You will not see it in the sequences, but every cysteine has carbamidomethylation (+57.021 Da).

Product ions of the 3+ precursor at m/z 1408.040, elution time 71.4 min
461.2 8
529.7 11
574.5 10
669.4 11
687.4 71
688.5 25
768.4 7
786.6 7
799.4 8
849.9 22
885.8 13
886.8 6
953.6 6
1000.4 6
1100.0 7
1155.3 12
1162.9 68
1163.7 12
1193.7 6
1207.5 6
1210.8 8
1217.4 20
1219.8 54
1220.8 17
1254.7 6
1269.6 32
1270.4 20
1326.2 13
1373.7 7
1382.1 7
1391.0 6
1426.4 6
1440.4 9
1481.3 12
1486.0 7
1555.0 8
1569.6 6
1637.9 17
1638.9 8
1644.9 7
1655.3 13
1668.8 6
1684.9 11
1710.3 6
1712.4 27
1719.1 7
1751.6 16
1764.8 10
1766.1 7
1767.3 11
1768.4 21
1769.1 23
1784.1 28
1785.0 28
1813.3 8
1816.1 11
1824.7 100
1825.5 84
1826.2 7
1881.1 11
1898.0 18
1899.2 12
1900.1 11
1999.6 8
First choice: LLSFLPQNNTEDAQIVNPNN[Deamidated]DVSPDESLRDVVPLDTNK
Probability correct: 0.30
Competing matches: LLSFLPQNNTEDAQIVNPN[Deamidated]NDVSPDESLRDVVPLDTNK (0.25); LLSFLPQNNTEDAQIVN[Deamidated]PNNDVSPDESLRDVVPLDTNK (0.10); something else (0.35)
The peaks do not settle the modification site.
Observed mass: 4221.098 Da
Marked peaks, taking the likeliest candidate: y6 687.4, y7 786.6, y8 885.8, y13 1486.0, y15^2 849.9, y21^2 1162.9, y24^2 1326.2, y30^2 1655.3, y31^2 1712.4, y33^2 1824.7, y33^3 1217.4, b4 461.2, b5 574.5, b7 799.4, b15 1684.9, b16 1784.1, b17 1898.0, b22^2 1219.8, b31^2 1719.1, b32^2 1768.4, y6-H2O 669.4, y7-H2O 768.4, y33-H2O^2 1816.1, b16-H2O 1766.1, b17-NH3 1881.1, b22-H2O^2 1210.8, y11 or y23^2 1269.6, y6+i 688.5, y8+i 886.8

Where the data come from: Sample source (organism): Cutibacterium granulosum DSM 20700. Digested with trypsin. Acquired on Orbitrap Fusion Lumos with CID. Fragment m/z values are accurate only to about 0.5.